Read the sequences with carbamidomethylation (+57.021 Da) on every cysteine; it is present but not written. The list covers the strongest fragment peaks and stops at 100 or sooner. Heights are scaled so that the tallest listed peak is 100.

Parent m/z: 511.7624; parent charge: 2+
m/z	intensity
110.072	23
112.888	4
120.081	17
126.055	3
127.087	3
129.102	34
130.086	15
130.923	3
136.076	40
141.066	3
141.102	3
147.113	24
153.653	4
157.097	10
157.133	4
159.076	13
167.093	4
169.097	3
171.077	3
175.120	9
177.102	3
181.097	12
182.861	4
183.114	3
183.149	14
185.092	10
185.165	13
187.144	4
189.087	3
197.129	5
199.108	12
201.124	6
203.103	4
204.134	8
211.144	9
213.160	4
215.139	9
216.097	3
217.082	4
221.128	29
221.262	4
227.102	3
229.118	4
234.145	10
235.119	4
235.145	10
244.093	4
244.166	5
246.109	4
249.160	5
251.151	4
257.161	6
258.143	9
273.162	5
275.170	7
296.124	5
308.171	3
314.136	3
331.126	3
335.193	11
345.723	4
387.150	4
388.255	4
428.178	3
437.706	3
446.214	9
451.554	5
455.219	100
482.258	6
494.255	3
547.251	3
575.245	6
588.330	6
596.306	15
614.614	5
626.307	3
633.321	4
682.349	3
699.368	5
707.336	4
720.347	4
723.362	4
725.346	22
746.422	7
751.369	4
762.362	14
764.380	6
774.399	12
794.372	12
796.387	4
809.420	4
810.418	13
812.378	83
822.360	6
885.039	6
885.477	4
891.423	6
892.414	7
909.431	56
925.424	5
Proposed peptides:
#1 IPSENFTSK - 0.99
PTMs: none
Theoretical neutral mass: 1021.5080 Da
Precursor error: +2.2 ppm
Matched intensity: 52%
Bond coverage: 8 of 8
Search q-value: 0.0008
From protein: Serine hydroxymethyltransferase, mitochondrial (SHM1, P37292)
Neutral mass: 1021.510 Da
Peptide ends: one end was not made by the enzyme
Residues whose order the peaks leave open: none
Fragment ions:
y8++	455.219
y7+	812.378
y8+	909.431
y1-H2O+	129.102
y1+	147.113
y6+	725.346
imm. F	120.081
y1-NH3+	130.086
y5+	596.306
a2+	183.149
y7-H2O+	794.372
y3+	335.193
PS internal	185.092
PS-CO internal	157.097
y2+	234.145
y8-H2O++	446.214
b2+	211.144
y8-H2O+	891.423
y4+	482.258
PSENF internal	575.245
PSE-H2O internal	296.124
y6-H2O+	707.336
SE internal	217.082
EN internal	244.093
PSE internal	314.136
EN-CO internal	216.097
TS internal	189.087
PSEN internal	428.178
SEN internal	331.126
TS-H2O internal	171.077

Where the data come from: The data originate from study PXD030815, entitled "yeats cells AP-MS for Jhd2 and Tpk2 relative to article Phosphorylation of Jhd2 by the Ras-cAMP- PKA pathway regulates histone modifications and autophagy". Taxonomy: Saccharomyces cerevisiae. Conditions of this sample: material: affinity-purified protein complexes from cell lysate; medium: YPD rich medium; time: grown to OD600 1.0; extract: anti-FLAG or IgG bead affinity purification, on-bead trypsin digest. enzyme=trypsin. Fragmentation was carried out by HCD, with Q Exactive HF as the instrument.